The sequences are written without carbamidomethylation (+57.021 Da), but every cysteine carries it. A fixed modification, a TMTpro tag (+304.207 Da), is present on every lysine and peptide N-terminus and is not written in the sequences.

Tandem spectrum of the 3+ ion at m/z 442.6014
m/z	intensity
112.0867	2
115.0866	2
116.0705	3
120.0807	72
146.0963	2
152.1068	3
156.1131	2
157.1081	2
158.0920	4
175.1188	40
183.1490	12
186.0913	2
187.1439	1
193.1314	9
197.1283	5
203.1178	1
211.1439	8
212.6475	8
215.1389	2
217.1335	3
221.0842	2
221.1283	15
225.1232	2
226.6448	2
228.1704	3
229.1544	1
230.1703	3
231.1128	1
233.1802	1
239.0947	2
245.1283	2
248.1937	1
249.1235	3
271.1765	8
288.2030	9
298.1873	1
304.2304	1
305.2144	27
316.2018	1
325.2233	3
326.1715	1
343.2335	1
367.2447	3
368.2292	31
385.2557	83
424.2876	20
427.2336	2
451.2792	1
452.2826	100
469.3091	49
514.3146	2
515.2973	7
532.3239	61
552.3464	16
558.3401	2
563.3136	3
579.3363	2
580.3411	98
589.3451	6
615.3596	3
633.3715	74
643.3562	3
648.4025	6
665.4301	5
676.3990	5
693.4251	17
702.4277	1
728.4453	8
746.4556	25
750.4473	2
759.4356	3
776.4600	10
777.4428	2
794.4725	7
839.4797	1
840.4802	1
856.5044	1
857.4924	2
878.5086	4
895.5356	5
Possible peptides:
1) FQLTFPLR 0.99
Elemental formula: C58[13C]7H101N13[15N]2O14; Monoisotopic mass: 1324.7828 Da; Error: -0.3 ppm; Explained intensity: 86%; Backbone bonds with an ion: 7 of 7; From protein: Neuronal pentraxin-1 (Nptx1, P47971); Protein positions: 228-235; Protein's organism: Rattus norvegicus; Precursor neutral mass: 1324.782 Da
Labelled peaks: {"imm(R-17)": 112.0867, "imm(F)": 120.0807, "y1-18": 157.1081, "y1-17": 158.0920, "y1": 175.1188, "int PL-28": 183.1490, "int LT-28": 187.1439, "y3^2+": 193.1314, "int LT-18": 197.1283, "int PL": 211.1439, "int LT": 215.1389, "int FP-28": 217.1335, "int TF-28": 221.1283, "int TF-18": 231.1128, "int FP": 245.1283, "int TF": 249.1235, "y2-17": 271.1765, "y2": 288.2030, "cleaved tag": 305.2144, "y3-18": 367.2447, "y3-17": 368.2292, "y3": 385.2557, "a1": 424.2876, "b1": 452.2826, "y4-18": 514.3146, "y4-17": 515.2973, "y4": 532.3239, "a2": 552.3464, "b2-17": 563.3136, "b2": 580.3411, "y5-18": 615.3596, "y5": 633.3715, "a3": 665.4301, "b3-17": 676.3990, "b3": 693.4251, "y6-18": 728.4453, "y6": 746.4556, "b4-18": 776.4600, "b4-17": 777.4428, "b4": 794.4725, "y7-18": 856.5044, "y7-17": 857.4924}

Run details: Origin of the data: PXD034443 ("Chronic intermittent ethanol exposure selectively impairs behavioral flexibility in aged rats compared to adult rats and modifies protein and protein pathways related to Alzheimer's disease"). The specimen is from Rattus norvegicus. Experimental condition: material: hippocampus; time: young adult (8 weeks old at start); tmt mix: ethanol gavage and water gavage rats; fraction: 23. The peptides come from proteins digested with trypsin. The mass spectrometer used for acquisition was Q Exactive HF.